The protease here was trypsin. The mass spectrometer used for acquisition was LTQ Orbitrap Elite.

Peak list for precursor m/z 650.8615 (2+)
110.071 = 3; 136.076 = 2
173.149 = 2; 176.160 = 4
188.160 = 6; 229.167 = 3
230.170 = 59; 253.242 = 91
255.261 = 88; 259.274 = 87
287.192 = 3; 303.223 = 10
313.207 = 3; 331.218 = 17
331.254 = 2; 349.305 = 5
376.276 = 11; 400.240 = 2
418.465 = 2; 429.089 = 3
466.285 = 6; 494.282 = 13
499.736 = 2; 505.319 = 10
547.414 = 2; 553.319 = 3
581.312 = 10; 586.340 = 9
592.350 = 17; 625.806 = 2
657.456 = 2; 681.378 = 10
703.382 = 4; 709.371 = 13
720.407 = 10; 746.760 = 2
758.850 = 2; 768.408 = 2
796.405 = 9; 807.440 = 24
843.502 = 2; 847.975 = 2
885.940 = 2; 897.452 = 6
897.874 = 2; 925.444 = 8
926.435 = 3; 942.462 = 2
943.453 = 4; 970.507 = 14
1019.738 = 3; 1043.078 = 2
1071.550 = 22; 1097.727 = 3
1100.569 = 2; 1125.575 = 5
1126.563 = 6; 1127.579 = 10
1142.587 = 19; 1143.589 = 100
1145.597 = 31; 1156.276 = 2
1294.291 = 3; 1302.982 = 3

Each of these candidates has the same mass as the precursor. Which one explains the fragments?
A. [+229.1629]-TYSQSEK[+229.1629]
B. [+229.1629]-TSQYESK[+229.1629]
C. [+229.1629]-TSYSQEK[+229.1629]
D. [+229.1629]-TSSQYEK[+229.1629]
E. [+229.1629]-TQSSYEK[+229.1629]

Option A, [+229.1629]-TYSQSEK[+229.1629].

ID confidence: secure
What each peak is:
136.076	Imm-Y
230.170	tag ion
303.223	a1
331.218	b1
376.276	y1
466.285	a2
494.282	b2
505.319	y2
553.319	a3
581.312	b3
592.350	y3
681.378	a4
703.382	y4-NH3
709.371	b4
720.407	y4
768.408	a5
796.405	b5
807.440	y5
897.452	a6
925.444	b6
970.507	y6